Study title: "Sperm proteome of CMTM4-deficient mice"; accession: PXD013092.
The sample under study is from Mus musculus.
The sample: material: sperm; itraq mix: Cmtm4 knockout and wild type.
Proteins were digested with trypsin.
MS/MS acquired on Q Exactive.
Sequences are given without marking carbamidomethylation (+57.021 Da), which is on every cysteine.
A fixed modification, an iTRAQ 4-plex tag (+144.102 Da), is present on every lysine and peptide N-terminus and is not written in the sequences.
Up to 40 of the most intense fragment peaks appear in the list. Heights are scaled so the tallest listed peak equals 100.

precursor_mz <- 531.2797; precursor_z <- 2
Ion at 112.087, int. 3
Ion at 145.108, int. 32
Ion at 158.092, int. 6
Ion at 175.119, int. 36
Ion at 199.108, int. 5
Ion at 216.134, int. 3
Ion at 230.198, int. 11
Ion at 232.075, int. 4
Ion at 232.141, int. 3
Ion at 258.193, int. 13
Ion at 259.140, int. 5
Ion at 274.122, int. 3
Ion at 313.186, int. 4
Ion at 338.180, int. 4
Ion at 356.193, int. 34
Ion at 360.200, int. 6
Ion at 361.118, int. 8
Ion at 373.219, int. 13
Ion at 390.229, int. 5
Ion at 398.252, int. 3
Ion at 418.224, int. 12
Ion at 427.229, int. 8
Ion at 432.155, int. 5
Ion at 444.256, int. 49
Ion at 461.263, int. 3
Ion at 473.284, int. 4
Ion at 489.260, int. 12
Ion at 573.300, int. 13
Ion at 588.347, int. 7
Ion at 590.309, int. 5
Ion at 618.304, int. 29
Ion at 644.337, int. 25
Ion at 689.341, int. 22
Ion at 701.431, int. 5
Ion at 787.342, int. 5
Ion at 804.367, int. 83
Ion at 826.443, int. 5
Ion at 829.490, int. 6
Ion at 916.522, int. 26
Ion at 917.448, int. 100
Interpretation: LCAEAPTR
Confidence in the match: almost certain
Molecular formula: C41[13C]3H76N13[15N]O14S
Precursor error: -0.8 ppm
Matched intensity: 71%
Cleavages seen: 6 of 7
Protein's organism: Mus musculus
Observed mass: 1060.545 Da
What each peak is:
y1	175.119
y3	373.219
y4	444.256
y5	573.300
y6	644.337
y7	804.367
b1	258.193
b2	418.224
b3	489.260
b4	618.304
b5	689.341
y1-NH3	158.092
y2-NH3	259.140
y3-NH3	356.193
y4-NH3	427.229
y7-NH3	787.342
a1	230.198
a2	390.229
a3	461.263
a4	590.309
internal PT	199.108
internal CA	232.075
internal CAE	361.118
internal CAEA	432.155
imm. R-NH3	112.087
cleaved tag	145.108